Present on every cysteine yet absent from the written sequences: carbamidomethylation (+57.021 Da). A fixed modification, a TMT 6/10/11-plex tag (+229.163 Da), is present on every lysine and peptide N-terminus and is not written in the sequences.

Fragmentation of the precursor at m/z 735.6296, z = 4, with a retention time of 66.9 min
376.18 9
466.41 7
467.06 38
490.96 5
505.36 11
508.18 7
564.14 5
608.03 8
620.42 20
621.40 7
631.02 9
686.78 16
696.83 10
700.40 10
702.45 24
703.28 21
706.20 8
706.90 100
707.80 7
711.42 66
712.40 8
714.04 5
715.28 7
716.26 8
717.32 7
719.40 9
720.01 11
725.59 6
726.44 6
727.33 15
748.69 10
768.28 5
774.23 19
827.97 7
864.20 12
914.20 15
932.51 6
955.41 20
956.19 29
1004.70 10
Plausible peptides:
1) DKTPVQSQQPSATT[+79.9663]PSGADEK - leaning, 70%
2) DKTPVQSQQPS[+79.9663]ATTPSGADEK - doubtful, 10%
3) DKTPVQSQQPSAT[+79.9663]TPSGADEK - doubtful, 10%
The site of the modification is ambiguous.
Protein's organism: Mus musculus
Neutral mass: 2938.489 Da
Fragment matches, taking the likeliest candidate:
376.18: y1
467.06: y7++
505.36: y2
608.03: b7++ or y9++
620.42: y3
621.40: y3 isotope
702.45: b2
711.42: prec-H3PO4++++
726.44: y12-H2O++
827.97: b11++
914.20: b13++
932.51: y7
1004.70: b14++

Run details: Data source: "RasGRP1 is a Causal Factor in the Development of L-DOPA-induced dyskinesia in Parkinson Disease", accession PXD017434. The analysed material came from Mus musculus. Striatum lysed in RIPA, acetone precipitated, reduced/alkylated, trypsin digested, TMT labelled and pooled; phosphopeptides enriched with Fe-NTA; nanoLC on PepMap C18 (240 min gradient), Orbitrap Fusion SPS-MS3. The digest was prepared with trypsin. MS instrument: Orbitrap Fusion | fragmentation: CID. Fragment m/z values are accurate only to about 0.5.